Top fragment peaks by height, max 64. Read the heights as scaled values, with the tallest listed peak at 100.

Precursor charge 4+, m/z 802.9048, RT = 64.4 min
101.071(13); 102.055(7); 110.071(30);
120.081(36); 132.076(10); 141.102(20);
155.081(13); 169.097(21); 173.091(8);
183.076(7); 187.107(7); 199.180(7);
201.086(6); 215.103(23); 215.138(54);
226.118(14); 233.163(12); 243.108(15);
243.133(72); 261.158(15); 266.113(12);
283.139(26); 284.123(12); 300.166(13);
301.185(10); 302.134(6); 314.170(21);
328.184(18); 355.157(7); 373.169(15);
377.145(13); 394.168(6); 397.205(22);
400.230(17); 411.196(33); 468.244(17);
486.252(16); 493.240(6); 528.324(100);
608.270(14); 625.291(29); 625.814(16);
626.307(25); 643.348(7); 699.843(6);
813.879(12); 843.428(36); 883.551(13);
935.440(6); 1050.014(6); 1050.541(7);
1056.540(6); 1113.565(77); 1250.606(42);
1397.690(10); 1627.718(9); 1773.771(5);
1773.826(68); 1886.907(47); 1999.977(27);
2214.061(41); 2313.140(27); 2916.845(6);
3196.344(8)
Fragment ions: {"y3 +PGK": 301.185, "y5 +AR": 528.324, "y6 +D": 643.348, "y8 +AE": 843.428, "y10 +NV": 1056.540, "y11 +G": 1113.565, "y12 +H": 1250.606, "y12 2+": 625.814, "y13 +F": 1397.690, "y15 2+ +ND": 813.879, "y16 +F": 1773.826, "y17 +L": 1886.907, "y18 +L": 1999.977, "y20 +DV": 2214.061, "y21 +V": 2313.140, "b2 +IE": 243.133, "b3 +A": 314.170, "b5 +TA": 486.252, "y2-NH3": 187.107, "y17-NH3 2+": 935.440, "b4-H2O": 397.205, "b5-H2O": 468.244, "a2": 215.138, "int. AP-CO": 141.102, "int. PG": 155.081, "int. AP": 169.097, "int. AT": 173.091, "int. EA-H2O": 183.076, "int. EA": 201.086, "int. VD": 215.103, "int. LF-CO": 233.163, "int. NQ": 243.108, "int. LF": 261.158, "int. PAN": 283.139, "int. EAT-H2O": 284.123, "int. EAT": 302.134, "int. DVL": 328.184, "int. EATA": 373.169, "int. FND": 377.145, "int. PANQ": 411.196, "int. PANQVD": 625.291, "imm(Q)": 101.071, "imm(E)": 102.055, "imm(H)": 110.071, "imm(F)": 120.081}
What it could be: {"IEATAPANQVDVLLFNDFHGNVAEDARPGK": "99%"}
Mods: none
Elemental formula: C141H218N40O46
Calculated monoisotopic mass: 3207.5949 Da
Precursor error: -1.5 ppm
Bonds covered: 17 of 29
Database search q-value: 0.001
Source protein: 5'-Nucleotidase C-terminal domain-containing protein (HMPREF9195_01411, A0AA87NRB0)
Location: 41-70
Precursor neutral mass: 3207.590 Da
Residues whose order the peaks leave open: I1-E2, T4-A5, P6-Q9, D11-V12, N16-D17, N21-V22, A23-E24, A26-R27, P28-K30

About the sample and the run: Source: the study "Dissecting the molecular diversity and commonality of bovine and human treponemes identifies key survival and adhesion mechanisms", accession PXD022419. The sample: material: cell pellet. Enzyme: trypsin. Instrument: Q Exactive.